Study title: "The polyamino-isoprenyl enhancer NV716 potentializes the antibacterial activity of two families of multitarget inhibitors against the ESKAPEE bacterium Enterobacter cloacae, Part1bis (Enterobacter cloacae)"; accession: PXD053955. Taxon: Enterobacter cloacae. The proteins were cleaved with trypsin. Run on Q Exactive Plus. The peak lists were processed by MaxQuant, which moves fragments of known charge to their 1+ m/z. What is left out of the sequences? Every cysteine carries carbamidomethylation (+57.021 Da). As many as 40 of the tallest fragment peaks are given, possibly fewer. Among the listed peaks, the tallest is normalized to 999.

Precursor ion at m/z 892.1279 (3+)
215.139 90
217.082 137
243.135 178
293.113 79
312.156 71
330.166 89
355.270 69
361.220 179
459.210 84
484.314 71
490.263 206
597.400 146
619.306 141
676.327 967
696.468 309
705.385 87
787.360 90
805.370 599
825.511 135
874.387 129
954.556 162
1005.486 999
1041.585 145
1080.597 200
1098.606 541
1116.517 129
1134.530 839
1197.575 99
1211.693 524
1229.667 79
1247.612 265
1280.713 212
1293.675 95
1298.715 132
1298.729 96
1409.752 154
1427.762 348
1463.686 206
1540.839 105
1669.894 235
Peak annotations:
361.22: y3
490.26: y4
619.31: y5
676.33: y6
805.37: y7
1005.49: y9
1134.53: y10
1247.61: y11
1463.69: y13
355.27: b3
484.31: b4
597.40: b5
696.47: b6
825.51: b7
954.56: b8
1041.59: b9
1098.61: b10
1211.69: b11
1298.72: b12
1427.76: b13
1540.84: b14
1669.89: b15
787.36: y7-H2O
874.39: y8-H2O
1116.52: y10-H2O
1080.60: b10-H2O
1280.71: b12-H2O
1409.75: b13-H2O
705.39: b13-H2O(2+)
215.14: internal IE-CO
217.08: internal ES
243.14: internal IE
312.16: internal ISE-H2O
330.17: internal ISE
459.21: internal SELE
Interpretation: KLIELVEESGISELEISEGEESVR (confident)
Modified residues: none; Elemental formula: C114H192N28O45; Calculated monoisotopic mass: 2673.3596 Da; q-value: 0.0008; Measured neutral mass: 2673.362 Da; Order not shown by the fragments: K1-I3, I16-S17, S22-R24